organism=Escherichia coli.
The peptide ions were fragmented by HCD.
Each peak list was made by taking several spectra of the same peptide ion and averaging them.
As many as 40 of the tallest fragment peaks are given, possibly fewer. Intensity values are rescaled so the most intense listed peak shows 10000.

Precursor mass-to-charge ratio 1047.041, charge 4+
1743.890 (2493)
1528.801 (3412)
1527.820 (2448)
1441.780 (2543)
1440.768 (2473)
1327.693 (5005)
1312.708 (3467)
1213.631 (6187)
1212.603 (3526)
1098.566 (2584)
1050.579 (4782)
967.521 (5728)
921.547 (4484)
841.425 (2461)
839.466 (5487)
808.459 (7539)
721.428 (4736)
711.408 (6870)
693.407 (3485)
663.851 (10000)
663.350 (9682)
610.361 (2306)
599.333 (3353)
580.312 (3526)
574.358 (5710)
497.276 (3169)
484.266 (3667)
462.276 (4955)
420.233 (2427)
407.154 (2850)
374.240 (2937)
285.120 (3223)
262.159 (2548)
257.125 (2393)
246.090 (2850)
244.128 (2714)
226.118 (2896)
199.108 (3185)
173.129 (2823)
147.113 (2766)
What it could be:
#1 GSLLFSAN[Deamidated]ALATPASGALLQQMN[Deamidated]LASQSLNYELSFISINK [0.75]
#2 GSLLFSANALATPASGALLQQMN[Deamidated]LASQSLN[Deamidated]YELSFISINK [0.05]
The site of the modification is ambiguous.
Peaks accounted for (first sequence): y(1) 147.113, y(3) 374.240, y(5) 574.358, y(6) 721.428, y(7) 808.459, y(8) 921.547, y(9) 1050.579, y(10) 1213.631, y(11) 1327.693, y(12) 1440.768, y(13) 1527.820, y(2)-17 244.128, int. NYE 407.154, int. PASGAL 497.276, y(12) isotope 1441.780, y(13) isotope 1528.801